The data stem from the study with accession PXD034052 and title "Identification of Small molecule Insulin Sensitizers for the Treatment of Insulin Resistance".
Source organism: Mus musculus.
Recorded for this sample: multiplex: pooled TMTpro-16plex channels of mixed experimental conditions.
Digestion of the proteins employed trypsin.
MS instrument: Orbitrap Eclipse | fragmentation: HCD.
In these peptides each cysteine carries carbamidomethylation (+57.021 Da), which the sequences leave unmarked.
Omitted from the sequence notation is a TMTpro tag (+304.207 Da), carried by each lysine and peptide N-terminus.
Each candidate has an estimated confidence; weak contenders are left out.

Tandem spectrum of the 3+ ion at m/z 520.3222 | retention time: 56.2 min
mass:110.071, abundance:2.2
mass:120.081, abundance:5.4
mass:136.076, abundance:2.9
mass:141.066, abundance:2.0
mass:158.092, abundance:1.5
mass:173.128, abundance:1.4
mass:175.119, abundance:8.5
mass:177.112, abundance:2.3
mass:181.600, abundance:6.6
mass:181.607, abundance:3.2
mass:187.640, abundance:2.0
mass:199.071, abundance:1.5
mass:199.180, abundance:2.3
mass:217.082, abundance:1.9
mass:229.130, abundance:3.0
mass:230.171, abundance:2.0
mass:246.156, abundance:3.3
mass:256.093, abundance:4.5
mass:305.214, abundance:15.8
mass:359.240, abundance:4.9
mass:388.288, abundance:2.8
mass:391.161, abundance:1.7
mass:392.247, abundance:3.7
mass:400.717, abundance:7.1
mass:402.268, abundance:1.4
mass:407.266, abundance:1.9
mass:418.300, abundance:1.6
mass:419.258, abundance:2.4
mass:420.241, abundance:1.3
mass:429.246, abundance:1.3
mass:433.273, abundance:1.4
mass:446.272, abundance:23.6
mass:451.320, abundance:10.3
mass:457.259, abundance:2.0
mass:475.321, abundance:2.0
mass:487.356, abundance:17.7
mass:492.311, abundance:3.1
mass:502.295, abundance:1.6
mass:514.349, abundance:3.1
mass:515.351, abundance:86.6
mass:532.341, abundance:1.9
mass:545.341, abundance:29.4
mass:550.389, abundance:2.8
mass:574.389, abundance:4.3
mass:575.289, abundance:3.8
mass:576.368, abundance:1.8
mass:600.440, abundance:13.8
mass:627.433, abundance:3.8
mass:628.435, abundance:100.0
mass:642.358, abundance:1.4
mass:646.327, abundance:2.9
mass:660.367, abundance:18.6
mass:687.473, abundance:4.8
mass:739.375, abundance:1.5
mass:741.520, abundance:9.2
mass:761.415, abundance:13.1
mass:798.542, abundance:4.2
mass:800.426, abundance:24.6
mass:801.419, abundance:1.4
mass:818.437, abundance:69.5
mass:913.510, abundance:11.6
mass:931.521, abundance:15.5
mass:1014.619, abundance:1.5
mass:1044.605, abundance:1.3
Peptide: PLLIGTDVSLAR, very strong
Modifications: only the fixed ones | Monoisotopic mass: 1557.9415 Da | Precursor mass error: +2.1 ppm | Cleavages seen: 11 of 11 | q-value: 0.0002 | Protein match: DDB1- and CUL4-associated factor 1 (Dcaf1, Q80TR8) | Position in protein: 819-830 | Protein's organism: Mus musculus | Order taken from the database: none
Peak identities:
158.092  y1-NH3
175.119  y1
199.071  TD-H2O internal
217.082  TD internal
229.130  y2-NH3
246.156  y2
305.214  whole tag
359.240  y3
400.717  y8-H2O++
402.268  b1
429.246  y4-NH3
446.272  y4
457.259  y9-H2O++
487.356  a2
515.351  b2
545.341  y5
600.440  a3
628.435  b3
642.358  y6-H2O
660.367  y6
741.520  b4
761.415  y7
798.542  b5
800.426  y8-H2O
818.437  y8
913.510  y9-H2O
931.521  y9
1014.619  b7
1044.605  y10